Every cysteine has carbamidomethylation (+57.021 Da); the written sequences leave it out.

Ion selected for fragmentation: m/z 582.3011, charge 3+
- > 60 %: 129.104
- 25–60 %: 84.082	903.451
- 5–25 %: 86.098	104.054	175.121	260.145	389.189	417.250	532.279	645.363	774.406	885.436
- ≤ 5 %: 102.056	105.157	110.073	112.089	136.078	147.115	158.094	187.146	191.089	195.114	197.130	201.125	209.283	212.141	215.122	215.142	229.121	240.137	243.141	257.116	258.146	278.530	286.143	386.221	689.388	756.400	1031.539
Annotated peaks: no ion series assigned
Suggested sequence: no reliable match

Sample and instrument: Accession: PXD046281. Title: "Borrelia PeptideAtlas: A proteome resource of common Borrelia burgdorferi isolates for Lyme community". Source organism: Borreliella burgdorferi.